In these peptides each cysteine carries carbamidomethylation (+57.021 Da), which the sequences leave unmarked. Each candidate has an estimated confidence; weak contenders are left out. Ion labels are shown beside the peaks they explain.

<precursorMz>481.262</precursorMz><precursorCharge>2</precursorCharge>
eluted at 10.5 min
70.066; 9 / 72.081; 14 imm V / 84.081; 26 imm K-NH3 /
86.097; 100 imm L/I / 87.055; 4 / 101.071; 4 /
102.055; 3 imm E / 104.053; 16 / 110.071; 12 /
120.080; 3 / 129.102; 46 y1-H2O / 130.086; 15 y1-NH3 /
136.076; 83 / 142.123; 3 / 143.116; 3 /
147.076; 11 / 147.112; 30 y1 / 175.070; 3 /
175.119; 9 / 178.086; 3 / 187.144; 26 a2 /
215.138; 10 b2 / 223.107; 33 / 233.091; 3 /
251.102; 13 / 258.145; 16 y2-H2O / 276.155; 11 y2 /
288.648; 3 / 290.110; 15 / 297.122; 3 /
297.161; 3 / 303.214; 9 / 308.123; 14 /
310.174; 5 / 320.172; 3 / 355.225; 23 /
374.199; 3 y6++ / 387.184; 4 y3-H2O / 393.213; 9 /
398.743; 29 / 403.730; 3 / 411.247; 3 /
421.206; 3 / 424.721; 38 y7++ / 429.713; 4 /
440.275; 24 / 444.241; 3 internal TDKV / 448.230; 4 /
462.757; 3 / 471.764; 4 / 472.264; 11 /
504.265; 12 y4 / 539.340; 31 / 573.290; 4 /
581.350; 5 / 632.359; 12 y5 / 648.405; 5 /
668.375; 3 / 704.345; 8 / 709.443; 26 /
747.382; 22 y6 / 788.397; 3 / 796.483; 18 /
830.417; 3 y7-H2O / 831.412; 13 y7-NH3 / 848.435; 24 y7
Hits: {"ITDKVEEK": "99%"}
Calculated mass: 960.5128 Da
Stretches of unproven order: V5-E6
Probably mixed in: YSGLVHRK [z=2] - b2 = 251.102, y2 = 303.214, b3 = 308.123, b4 = 421.206, y3 = 440.275, y4 = 539.340, y6 = 709.443

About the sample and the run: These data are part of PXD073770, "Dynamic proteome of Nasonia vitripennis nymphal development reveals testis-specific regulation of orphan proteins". Source species: Nasonia vitripennis. Proteins were subjected to digestion with trypsin. Measurements were performed with Q Exactive HF as the instrument.